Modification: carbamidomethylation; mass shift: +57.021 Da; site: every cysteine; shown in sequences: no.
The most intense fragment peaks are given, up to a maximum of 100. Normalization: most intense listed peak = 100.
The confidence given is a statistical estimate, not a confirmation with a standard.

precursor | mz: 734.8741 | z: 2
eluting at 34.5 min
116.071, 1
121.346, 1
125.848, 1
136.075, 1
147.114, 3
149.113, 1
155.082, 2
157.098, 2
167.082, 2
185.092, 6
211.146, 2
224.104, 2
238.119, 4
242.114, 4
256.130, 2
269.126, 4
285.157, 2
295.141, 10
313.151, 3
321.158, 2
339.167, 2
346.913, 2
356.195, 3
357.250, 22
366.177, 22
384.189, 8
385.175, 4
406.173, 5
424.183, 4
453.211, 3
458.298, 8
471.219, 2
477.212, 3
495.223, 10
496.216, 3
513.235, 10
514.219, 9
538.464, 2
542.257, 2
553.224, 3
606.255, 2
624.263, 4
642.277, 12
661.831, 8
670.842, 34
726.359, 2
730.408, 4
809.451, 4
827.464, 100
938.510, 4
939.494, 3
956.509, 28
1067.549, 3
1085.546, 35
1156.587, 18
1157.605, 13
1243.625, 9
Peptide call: AGPSAQ[+0.9840]EPGSQTPLK (high)
Modified residues: deamidation on Q6 | Bond coverage: 10 of 14 | Protein: C-Jun-amino-terminal kinase-interacting protein 4 (SPAG9, O60271) | Location: 1253-1267 | Protein's organism: Homo sapiens
Fragment annotation: y1 = 147.114, internal GP = 155.082, internal PS-CO = 157.098, internal PS-H2O = 167.082, internal PS = 185.092, internal PL = 211.146, internal GPS-H2O = 224.104, internal PSA-H2O = 238.119, internal GPS = 242.114, internal PSA = 256.130, a4 = 285.157, b4-H2O = 295.141, b4 = 313.151, a5 = 356.195, y3 = 357.250, b5-H2O = 366.177, b5 = 384.189, internal PSAQ[+0.9840] = 385.175, y4 = 458.298, internal PGSQT = 471.219, b6-H2O = 495.223, b6 = 513.235, internal PSAQ[+0.9840]E = 514.219, b7-H2O = 624.263, b7 = 642.277, y13-H2O^2 = 661.831, y13^2 = 670.842, p-NH3^2 = 726.359, y7 = 730.408, y8-H2O = 809.451, y8 = 827.464, y9-H2O = 938.510, y9-NH3 = 939.494, y9 = 956.509, y10-H2O = 1067.549, y10 = 1085.546, y11 = 1156.587, y12 = 1243.625

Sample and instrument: The sample originates from Homo sapiens. The digest was prepared with trypsin. Fragment ions were generated by HCD.